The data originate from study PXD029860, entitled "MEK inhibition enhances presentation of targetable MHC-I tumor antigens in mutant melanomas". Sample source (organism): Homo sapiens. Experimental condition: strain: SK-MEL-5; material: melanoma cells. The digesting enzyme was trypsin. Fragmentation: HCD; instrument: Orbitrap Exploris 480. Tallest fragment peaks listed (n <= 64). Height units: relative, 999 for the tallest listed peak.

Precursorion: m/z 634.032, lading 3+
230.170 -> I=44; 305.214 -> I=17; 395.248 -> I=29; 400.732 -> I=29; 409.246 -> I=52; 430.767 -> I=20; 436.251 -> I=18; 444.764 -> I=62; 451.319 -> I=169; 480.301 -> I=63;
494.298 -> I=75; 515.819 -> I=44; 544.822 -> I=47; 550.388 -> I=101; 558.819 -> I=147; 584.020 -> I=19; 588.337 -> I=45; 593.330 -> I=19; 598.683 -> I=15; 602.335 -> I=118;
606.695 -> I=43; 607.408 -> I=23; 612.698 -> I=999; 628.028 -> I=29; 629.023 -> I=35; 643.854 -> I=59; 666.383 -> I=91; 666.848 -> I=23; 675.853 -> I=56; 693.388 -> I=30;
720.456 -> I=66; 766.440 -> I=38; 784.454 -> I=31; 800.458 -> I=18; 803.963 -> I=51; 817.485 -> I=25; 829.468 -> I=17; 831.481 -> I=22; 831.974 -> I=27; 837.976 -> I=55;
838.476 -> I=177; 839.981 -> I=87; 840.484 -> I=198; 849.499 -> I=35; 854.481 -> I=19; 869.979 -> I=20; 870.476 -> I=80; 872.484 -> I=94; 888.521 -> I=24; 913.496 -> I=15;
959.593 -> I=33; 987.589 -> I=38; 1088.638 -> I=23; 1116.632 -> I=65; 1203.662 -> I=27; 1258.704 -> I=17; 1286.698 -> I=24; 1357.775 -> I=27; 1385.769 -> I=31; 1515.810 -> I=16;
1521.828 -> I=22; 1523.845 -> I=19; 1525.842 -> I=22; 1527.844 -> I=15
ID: (tmtpro)-RVQEAVESM(ox)VK(tmtpro)
Estimated probability: 0.99
Mods: a TMTpro tag on the N-terminus, oxidation on M9 and a TMTpro tag on K11
Molecular formula: C69[13C]14H144N18[15N]4O25S
Theoretical neutral mass: 1899.0745 Da
Backbone bonds with an ion: 7 of 10
Source protein: Protein FAM136A (FAM136A, Q96C01)
Organism: Homo sapiens
Specificity: one end was not made by the enzyme
Order not fixed by the main ion series: R1-E4
Interpreted peaks:
  451.319 y1
  550.388 y2
  784.454 y4
  913.496 y5
  817.485 b4
  409.246 b4^2+
  888.521 b5
  444.764 b5^2+
  987.589 b6
  494.298 b6^2+
  1116.632 b7
  558.819 b7^2+
  1203.662 b8
  602.335 b8^2+
  675.853 b9^2+
  720.456 y4-CH4SO
  766.440 y4-H2O
  849.499 y5-CH4SO
  800.458 b4-NH3
  400.732 b4-NH3^2+
  436.251 b5-NH3^2+
  593.330 b8-H2O^2+
  1286.698 b9-CH4SO
  666.848 b9-H2O^2+
  1385.769 b10-CH4SO
  959.593 a6
  1088.638 a7
  612.698 prec-CH4SO^3+
  628.028 prec-H2O^3+
  305.214 cleaved tag